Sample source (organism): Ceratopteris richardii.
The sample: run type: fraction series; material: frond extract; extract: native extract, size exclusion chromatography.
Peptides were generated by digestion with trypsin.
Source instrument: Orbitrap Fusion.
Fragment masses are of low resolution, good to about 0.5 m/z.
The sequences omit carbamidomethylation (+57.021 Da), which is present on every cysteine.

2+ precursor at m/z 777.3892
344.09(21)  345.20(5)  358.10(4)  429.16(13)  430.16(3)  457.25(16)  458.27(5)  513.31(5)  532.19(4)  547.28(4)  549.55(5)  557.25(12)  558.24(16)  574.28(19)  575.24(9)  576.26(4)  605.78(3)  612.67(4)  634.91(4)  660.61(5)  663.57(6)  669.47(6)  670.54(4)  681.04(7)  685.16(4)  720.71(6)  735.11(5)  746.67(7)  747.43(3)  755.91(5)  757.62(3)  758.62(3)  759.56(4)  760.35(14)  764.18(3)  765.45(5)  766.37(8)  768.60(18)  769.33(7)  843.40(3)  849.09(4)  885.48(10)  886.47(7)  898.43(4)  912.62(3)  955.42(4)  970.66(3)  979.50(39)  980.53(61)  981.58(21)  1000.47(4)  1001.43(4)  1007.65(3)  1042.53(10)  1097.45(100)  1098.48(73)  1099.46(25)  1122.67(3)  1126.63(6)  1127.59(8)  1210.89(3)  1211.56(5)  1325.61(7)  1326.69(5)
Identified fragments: y5 (547.28), y8 +PQL (885.48), y9 +D (1000.47), y10 +P (1097.45), y11++ +L (605.78), y12 +D (1325.61), b3 +VED (344.09), b4 +L (457.25), b7 +PDP (766.37), a4 (429.16), a9 (979.50), precursor-H2O++ (768.60), b4 13C (458.27), y8 13C (886.47), y10 13C (1098.48), y12 13C (1326.69)
Candidates, best first:
#1 VEDLPDPQLDADVK, probability 99%
PTMs: none | Formula: C67H108N16O26 | Precursor error: +1.1 ppm | Protein: histidinol dehydrogenase (KP509_29G061700, A0A8T2R976) | Observed mass: 1552.764 Da | Order not shown by the fragments: V1-E2, Q8-L9, D10-K14